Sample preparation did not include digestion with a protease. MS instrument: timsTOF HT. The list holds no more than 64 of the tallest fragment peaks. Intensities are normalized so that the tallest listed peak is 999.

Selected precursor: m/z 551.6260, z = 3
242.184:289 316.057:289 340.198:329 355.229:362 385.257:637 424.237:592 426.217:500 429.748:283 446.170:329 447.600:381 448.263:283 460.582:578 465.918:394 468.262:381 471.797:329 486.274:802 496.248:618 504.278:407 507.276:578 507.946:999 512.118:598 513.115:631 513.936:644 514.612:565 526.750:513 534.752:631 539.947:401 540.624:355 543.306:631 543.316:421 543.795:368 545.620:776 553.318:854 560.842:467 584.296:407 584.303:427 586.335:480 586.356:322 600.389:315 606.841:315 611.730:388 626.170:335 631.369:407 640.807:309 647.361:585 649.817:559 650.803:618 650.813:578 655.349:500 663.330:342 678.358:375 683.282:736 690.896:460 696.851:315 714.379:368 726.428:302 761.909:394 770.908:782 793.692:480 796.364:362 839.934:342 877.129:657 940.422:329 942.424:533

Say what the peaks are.
b(3) at 355.229 | b(4)-18 at 468.262 | b(4) at 486.274 | y(13)^3+ at 513.936 | y(9)^2+ at 534.752 | b(10)^2+ at 543.306 | parent-18^3+ at 545.620 | y(10)^2+ at 584.296 | y(11)-18^2+ at 640.807 | y(11)^2+ at 649.817 | b(12)-17^2+ at 678.358 | y(5) at 683.282 | y(6) at 796.364 | y(8) at 940.422

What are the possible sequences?
(ac)-ALKMVKGSIDRMFD, 99%